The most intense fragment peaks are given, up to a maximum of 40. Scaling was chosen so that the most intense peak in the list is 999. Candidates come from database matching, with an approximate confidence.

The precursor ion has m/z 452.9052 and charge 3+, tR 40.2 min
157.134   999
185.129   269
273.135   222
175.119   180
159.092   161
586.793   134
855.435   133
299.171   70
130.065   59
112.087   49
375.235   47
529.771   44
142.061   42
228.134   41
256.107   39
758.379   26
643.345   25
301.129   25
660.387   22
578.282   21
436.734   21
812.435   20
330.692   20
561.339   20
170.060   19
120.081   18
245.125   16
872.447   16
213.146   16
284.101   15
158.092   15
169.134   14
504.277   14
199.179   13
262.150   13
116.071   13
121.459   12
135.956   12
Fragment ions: y1 +R at 175.119, y2 +S at 262.150, y3 +L at 375.235, y4 +E at 504.277, y5^2+ +R at 330.692, y7^2+ +PD at 436.734, y8^2+ +W at 529.771, y9^2+ +N at 586.793, b2 +AL at 185.129, b3 +N at 299.171, y1-17 at 158.092, y2-17 at 245.125, y6-17 at 758.379, y7-17 at 855.435, y9-17^2+ at 578.282, a2 at 157.134, internal LN at 228.134, internal NW-28 at 273.135, internal NW at 301.129, Imm-R-17 at 112.087, Imm-W at 159.092
Call: ALNWPDRELSR [0.99]
Elemental formula: C59H93N19O18
Calculated mass: 1355.6946 Da
Error: -0.6 ppm
Matched intensity: 87%
Bond coverage: 8 of 10
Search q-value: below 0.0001
Neutral mass: 1355.694 Da

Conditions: The sample was prepared from Microbacterium sp. Recorded for this sample: strain: HG3. The digestion used trypsin. Mass spectrometer used: Q Exactive HF.